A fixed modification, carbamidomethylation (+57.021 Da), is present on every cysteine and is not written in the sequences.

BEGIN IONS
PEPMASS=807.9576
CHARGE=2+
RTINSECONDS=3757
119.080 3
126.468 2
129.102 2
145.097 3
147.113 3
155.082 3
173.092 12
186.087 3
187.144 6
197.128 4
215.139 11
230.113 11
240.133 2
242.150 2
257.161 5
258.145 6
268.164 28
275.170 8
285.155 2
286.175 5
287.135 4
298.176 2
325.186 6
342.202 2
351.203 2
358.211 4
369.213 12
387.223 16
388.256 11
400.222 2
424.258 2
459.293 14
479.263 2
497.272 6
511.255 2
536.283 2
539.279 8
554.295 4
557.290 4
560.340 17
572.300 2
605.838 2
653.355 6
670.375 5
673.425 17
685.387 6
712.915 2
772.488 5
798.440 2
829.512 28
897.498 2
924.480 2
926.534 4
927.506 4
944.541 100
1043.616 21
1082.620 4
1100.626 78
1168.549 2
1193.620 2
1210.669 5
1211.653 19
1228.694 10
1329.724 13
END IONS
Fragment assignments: 129.102 y1-H2O, 145.097 a2, 147.113 y1, 155.082 b2-H2O, 173.092 b2, 186.087 int QG, 187.144 int TL-CO, 197.128 int TL-H2O, 215.139 int TL, 230.113 int TQ, 242.150 int LQ, 257.161 y2-H2O, 258.145 y2-NH3, 268.164 b3-H2O, 275.170 y2, 285.155 int QGV, 286.175 b3, 287.135 int TQG, 369.213 b4-H2O, 387.223 b4, 388.256 y3, 400.222 int LTQG, 459.293 y4, 497.272 b5-H2O, 554.295 b6-H2O, 560.340 y5, 572.300 b6, 605.838 y12-H2O^2+, 653.355 b7-H2O, 673.425 y6, 712.915 y14-H2O^2+, 772.488 y7, 829.512 y8, 924.480 b10-H2O, 926.534 y9-H2O, 927.506 y9-NH3, 944.541 y9, 1043.616 y10, 1082.620 y11-H2O, 1100.626 y11, 1210.669 y12-H2O, 1211.653 y12-NH3, 1228.694 y12, 1329.724 y13
Putative peptide: ATLTQGVN[Deamidated]GVLTALQK (high)
Formula: C70H123N19O24; Share of listed intensity explained: 90%; Cleavages seen: 14 of 15; Residues the ladder does not order: A1-T2

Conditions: Organism of origin: Sordaria macrospora. Recorded for this sample: strain: R19027 (wild type); genotype: wild type; genome: PRJNA391581; material: mycelium; time: 7 days; medium: BMM liquid medium; method: trypsin digestion, pH 8. The protease used was trypsin.